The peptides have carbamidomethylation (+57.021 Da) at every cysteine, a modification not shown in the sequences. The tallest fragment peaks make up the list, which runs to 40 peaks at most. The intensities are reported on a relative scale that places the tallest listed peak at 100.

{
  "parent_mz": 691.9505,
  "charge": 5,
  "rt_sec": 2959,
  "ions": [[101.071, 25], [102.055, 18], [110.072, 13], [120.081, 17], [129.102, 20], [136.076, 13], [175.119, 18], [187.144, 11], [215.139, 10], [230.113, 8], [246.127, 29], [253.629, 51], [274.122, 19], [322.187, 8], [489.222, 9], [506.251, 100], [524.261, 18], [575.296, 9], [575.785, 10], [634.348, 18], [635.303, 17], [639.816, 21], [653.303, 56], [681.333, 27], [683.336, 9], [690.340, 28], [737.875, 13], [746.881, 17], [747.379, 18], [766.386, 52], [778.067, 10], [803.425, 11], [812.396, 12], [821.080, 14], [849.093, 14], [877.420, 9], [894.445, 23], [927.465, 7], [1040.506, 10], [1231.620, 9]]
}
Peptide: CIIKHPNGTQETILLNHTFNETQIEW(ox)FR
Conf.: very likely
Runners-up: none found
Mods: oxidation on W26; Matched intensity: 77%; Cleavages seen: 14 of 27; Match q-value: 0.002; Protein: Aconitate hydratase, mitochondrial (ACO2, Q99798); Protein positions: 740-767; Organism: Homo sapiens; Observed mass: 3454.716 Da; Order not shown by the fragments: C1-I2, I3-Q10, L15-N20
Marked peaks: 101.071 Imm-Q, 102.055 Imm-E, 110.072 Imm-H, 120.081 Imm-F, 175.119 y1, 187.144 internal TI-CO, 215.139 internal TI, 230.113 internal TQ, 246.127 a2, 274.122 b2, 322.187 y2, 506.251 y3-H2O, 524.261 y3, 575.296 b10 2+, 634.348 b5-H2O, 639.816 b11 2+, 653.303 y4, 681.333 b12-H2O 2+, 690.340 b12 2+, 737.875 b13-H2O 2+, 746.881 b13 2+, 747.379 b13 2+ isotope, 766.386 y5, 778.067 b20 3+, 803.425 b14 2+, 821.080 b21 3+, 877.420 y6-NH3, 894.445 y6

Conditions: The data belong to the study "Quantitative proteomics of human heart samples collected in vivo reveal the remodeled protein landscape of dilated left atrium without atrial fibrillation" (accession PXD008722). Material from Homo sapiens was analysed. Sample details: material: right atrium biopsy; clinical group: mitral valve regurgitation; fraction: 5. Cleavage enzyme: trypsin. The instrument in this experiment was Q Exactive; ions were fragmented by HCD.